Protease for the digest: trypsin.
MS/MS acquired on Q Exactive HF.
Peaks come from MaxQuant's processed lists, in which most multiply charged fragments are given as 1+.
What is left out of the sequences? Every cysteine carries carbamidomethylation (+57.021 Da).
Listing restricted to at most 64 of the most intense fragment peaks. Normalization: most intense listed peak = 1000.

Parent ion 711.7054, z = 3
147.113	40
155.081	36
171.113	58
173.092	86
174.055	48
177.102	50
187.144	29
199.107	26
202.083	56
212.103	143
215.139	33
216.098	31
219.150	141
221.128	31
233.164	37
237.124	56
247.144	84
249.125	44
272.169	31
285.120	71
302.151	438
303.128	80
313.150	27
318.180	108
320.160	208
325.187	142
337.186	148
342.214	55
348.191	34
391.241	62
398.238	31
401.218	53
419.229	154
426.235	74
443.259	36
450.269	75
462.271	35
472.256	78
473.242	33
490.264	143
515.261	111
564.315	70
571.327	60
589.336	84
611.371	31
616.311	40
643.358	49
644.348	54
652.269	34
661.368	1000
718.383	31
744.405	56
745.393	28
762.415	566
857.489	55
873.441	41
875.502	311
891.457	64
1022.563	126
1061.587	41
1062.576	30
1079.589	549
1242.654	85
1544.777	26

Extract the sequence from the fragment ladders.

At charge 3+, a precursor m/z of 711.7054 gives a neutral mass of 2132.094 Da.

y-ion ladder, read starting at the C-terminus, from H2O plus a proton (19.018):
y1 147.113: +128.095 = K
y2 337.186: +190.073 = W(+3.99)
y3 450.269: +113.083 = L/I
y4 564.315: +114.046 = N
y5 661.368: +97.053 = P
y6 762.415: +101.047 = T
y7 875.502: +113.087 = L/I
y8 1022.563: +147.061 = F
y9 1079.589: +57.026 = G
y10 1242.654: +163.065 = Y
y? 1544.777: +302.123 = an unread stretch
MH+ minus the last y ion: 588.32 = an unread stretch

For the b series, read from the N-terminus and start from a proton (1.007):
b2 173.092: +172.085 = tentatively A + T, order unknown
b3 320.160: +147.068 = F
b4 419.229: +99.069 = V
b5 490.264: +71.035 = A
b6 589.336: +99.072 = V
b? 891.457: +302.121 = an unread stretch

So far the sequence reads <172.085>FVAV<302.121>YGFLTPNLW[Trp->Kynurenin]K, with masses in place of the unread parts. Read L as L or I.

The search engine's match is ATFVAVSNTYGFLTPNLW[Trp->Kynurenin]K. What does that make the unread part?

172.085 = AT (calculated 172.085)
302.121 = SNT (calculated 302.123)
Peptide mass: 2132.094 Da (calculated).

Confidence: probable
Peak annotations: y1 at 147.113; b2-H2O at 155.081; int VA at 171.113; b2 at 173.092; int LT-CO at 187.144; int TP at 199.107; int SN at 202.083; int PN at 212.103; int LT at 215.139; int NT at 216.098; int FV-CO at 219.150; int TF-CO at 221.128; int FV at 247.144; int TF at 249.125; int SNT-H2O at 285.120; b3-H2O at 302.151; int SNT at 303.128; int TPN at 313.150; int FVA at 318.180; b3 at 320.160; int PNL at 325.187; y2 at 337.186; int TFV at 348.191; b4-H2O at 401.218; b4 at 419.229; int LTPN at 426.235; y3 at 450.269; a5 at 462.271; b5-H2O at 472.256; b5 at 490.264; int PNLW[Trp->Kynurenin] at 515.261; y4 at 564.315; b6-H2O at 571.327; b6 at 589.336; y5 at 661.368; y6-H2O at 744.405; y6-NH3 at 745.393; y6 at 762.415; y7-H2O at 857.489; b9-H2O at 873.441; y7 at 875.502; b9 at 891.457; y8 at 1022.563; y9-H2O at 1061.587; y9 at 1079.589; y10 at 1242.654; y13 at 1544.777